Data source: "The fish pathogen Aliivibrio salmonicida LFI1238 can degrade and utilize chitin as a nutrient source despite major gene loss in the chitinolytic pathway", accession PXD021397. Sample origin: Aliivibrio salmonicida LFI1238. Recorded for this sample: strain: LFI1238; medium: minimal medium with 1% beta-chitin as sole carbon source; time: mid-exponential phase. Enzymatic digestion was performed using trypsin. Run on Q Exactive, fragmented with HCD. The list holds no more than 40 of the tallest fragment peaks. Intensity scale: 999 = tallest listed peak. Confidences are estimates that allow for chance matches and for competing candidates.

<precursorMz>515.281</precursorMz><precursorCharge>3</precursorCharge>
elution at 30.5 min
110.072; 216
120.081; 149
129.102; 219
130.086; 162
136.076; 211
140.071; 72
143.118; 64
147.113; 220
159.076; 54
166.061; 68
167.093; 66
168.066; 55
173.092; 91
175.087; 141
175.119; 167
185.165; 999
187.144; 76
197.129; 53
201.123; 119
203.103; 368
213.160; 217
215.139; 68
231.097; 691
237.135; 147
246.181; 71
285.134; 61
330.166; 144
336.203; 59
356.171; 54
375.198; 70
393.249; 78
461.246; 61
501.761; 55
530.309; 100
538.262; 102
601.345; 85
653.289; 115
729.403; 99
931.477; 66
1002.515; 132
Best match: VITEVAW(+15.99)QAHFVK (probable)
Modified residues: oxidation on W7; Share of listed intensity explained: 72%; Protein match: Phosphoenolpyruvate carboxykinase (ATP) (pckA, B6EGP7); Taxon: Aliivibrio salmonicida; Precursor neutral mass: 1542.821 Da; Residues the ladder does not order: V1-I2, T3-V5
Fragment annotation: y1+ at 147.113, y2+ at 246.181, y3+ at 393.249, y3++ at 197.129, y4+ at 530.309, y5+ at 601.345, y6+ at 729.403, y7+ at 931.477, y8+ at 1002.515, y8++ at 501.761, b2+ at 213.160, y1-H2O+ at 129.102, y1-NH3+ at 130.086, a2+ at 185.165, IT-CO internal at 187.144, TE-CO internal at 203.103, IT internal at 215.139, TE internal at 231.097, HF internal at 285.134, TEV internal at 330.166, AHF internal at 356.171, H immonium at 110.072, F immonium at 120.081